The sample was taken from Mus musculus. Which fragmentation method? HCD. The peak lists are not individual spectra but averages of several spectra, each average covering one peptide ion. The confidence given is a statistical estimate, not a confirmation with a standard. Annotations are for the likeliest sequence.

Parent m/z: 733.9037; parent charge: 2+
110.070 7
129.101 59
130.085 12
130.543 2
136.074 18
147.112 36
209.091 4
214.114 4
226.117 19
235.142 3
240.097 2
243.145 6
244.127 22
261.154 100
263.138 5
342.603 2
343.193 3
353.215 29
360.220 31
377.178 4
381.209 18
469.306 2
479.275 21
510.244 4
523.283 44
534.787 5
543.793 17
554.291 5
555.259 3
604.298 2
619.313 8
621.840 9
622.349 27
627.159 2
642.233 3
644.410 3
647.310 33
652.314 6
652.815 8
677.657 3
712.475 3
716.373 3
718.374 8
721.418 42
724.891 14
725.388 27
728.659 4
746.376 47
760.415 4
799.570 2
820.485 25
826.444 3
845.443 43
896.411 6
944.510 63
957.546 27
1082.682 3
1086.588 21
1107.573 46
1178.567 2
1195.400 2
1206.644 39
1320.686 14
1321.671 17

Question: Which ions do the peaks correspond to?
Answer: y1 at 147.112 | y2 at 261.154 | y3 at 360.220 | y4 at 523.283 | y5 at 622.349 | y6 at 721.418 | y7 at 820.485 | y8 at 957.546 | y8++ at 479.275 | y9 at 1086.588 | y9++ at 543.793 | y11++ at 621.840 | b4 at 381.209 | b6 at 647.310 | b7 at 746.376 | b8 at 845.443 | b9 at 944.510 | b10 at 1107.573 | b10++ at 554.291 | b11 at 1206.644 | b12 at 1320.686 | y1-H2O at 129.101 | y1-NH3 at 130.085 | y2-H2O at 243.145 | y2-NH3 at 244.127 | y3-NH3 at 343.193 | y9-H2O++ at 534.787 | a4 at 353.215 | a6 at 619.313 | a7 at 718.374 | parent-H2O++ at 724.891 | parent-NH3++ at 725.388 | int. VN at 214.114 | int. VY-CO at 235.142 | int. VY at 263.138 | int. YVN at 377.178 | immonium H at 110.070 | immonium Y at 136.074 | b12 isotope at 1321.671

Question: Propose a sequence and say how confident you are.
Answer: Q(pyro)IGVEHVVVYVNK (99%)

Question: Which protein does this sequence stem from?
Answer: Elongation factor Tu, mitochondrial (Tufm, Q8BFR5), residues 170 to 182.

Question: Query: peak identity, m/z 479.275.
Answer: It is y8++ at m/z 479.275: the last 8 residues (HVVVYVNK), charge 2+.

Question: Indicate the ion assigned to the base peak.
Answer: At m/z 261.154: y2, corresponding to the last 2 residues (NK), charge 1+.

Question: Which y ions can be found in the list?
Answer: y1, y2, y3, y4, y5, y6, y7, y8, y9 and y11.